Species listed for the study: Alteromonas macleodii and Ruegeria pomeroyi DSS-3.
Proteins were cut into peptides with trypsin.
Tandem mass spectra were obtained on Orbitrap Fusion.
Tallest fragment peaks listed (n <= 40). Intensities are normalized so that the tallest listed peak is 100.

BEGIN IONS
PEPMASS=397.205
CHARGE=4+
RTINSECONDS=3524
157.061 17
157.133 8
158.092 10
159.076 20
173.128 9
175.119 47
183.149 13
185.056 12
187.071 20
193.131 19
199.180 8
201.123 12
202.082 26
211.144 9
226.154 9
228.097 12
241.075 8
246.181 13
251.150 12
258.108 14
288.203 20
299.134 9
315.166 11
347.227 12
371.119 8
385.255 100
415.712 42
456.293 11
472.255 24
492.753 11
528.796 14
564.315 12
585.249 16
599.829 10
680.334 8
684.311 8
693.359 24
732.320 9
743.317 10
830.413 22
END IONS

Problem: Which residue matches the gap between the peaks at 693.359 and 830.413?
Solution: Between the peaks lies a gap of 137.054, matching histidine (H), for which the residue mass is 137.059.

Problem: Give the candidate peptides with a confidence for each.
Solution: SNADAALLHCKDTVK (near certain)

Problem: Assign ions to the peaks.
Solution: 415.712 is y7(2+), 202.082 is b2, 693.359 is y6, 472.255 is y8(2+), 830.413 is y7, 528.796 is y9(2+), 258.108 is int. ADA, 246.181 is y2, 347.227 is y3, 185.056 is b2-NH3, 564.315 is y10(2+), 599.829 is y11(2+), 371.119 is b4-NH3